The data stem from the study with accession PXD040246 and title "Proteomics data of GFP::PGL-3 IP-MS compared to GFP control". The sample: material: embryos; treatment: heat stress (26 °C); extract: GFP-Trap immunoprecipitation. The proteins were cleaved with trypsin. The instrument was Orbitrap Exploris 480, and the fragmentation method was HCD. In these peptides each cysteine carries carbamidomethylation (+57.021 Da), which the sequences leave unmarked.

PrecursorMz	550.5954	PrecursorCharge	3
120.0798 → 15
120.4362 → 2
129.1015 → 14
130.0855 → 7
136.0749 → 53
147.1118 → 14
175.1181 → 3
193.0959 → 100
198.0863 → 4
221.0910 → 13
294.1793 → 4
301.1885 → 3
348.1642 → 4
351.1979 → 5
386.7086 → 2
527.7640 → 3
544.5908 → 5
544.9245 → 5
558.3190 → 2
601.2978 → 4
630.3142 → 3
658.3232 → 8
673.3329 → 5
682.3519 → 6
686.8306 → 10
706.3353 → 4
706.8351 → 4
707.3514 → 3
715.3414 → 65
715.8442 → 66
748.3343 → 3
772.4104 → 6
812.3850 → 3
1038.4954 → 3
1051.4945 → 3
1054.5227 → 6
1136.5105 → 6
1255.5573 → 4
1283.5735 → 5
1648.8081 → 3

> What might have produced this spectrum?
GYGGGGFSERPSFGFK
Reliability: high
Competing matches: -

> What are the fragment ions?
120.0798: F immonium; 129.1015: y1-H2O; 130.0855: y1-NH3; 136.0749: Y immonium; 147.1118: y1; 193.0959: a2; 221.0910: b2; 294.1793: y2; 351.1979: y3; 527.7640: y9^2; 544.5908: parent-H2O^3; 544.9245: parent-H2O^3 isotope; 601.2978: y10^2; 658.3232: y12^2; 682.3519: y6; 686.8306: y13^2; 706.3353: y14-H2O^2; 706.8351: y14-NH3^2; 715.3414: y14^2; 715.8442: y14^2 isotope; 1054.5227: y9